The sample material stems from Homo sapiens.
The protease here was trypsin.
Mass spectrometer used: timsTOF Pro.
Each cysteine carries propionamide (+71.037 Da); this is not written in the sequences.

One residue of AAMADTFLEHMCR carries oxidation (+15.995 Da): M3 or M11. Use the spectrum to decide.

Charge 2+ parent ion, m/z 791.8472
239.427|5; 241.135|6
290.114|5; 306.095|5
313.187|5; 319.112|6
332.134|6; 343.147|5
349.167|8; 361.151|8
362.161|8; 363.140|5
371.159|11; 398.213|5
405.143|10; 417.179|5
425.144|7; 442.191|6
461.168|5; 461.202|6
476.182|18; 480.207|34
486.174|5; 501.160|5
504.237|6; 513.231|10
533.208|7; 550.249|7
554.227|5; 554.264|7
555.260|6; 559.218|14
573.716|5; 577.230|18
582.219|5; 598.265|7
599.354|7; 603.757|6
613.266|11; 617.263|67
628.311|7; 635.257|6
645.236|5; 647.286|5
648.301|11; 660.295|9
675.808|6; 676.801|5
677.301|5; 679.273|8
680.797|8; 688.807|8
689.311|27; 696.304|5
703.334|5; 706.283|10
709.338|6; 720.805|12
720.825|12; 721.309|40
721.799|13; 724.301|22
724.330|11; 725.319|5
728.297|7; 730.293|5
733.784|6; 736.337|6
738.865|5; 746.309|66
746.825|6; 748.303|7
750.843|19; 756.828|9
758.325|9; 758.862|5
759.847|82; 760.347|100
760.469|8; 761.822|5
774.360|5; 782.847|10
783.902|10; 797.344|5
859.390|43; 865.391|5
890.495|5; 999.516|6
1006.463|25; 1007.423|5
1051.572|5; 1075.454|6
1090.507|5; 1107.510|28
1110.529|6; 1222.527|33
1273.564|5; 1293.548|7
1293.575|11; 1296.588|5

So it is M3: AAM[Oxidation]ADTFLEHMCR. A modification at M3 accounts for y4 at 617.263, y5 at 746.309 and y6 at 859.390, whereas one at M11 does not.

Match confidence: 0.99
Annotation: {"760.347": "p-CH4SO^2+ iso1", "759.847": "p-CH4SO^2+", "617.263": "y4", "746.309": "y5", "859.390": "y6", "480.207": "y3", "1222.527": "y9", "1107.510": "y8", "1006.463": "y7", "724.301": "b7", "476.182": "b5", "577.230": "b6", "559.218": "b6-H2O", "720.805": "y11^2+", "1293.575": "y10", "405.143": "AM[Oxidation]AD internal", "706.283": "b7-H2O", "782.847": "p-H2O^2+", "513.231": "b6-CH4SO", "660.295": "b7-CH4SO", "688.807": "y11-CH4SO^2+", "349.167": "y2", "361.151": "b4", "554.264": "y8^2+", "728.297": "y5-H2O", "332.134": "y2-NH3", "696.304": "a7", "647.286": "y10^2+", "343.147": "b4-H2O", "290.114": "b3"}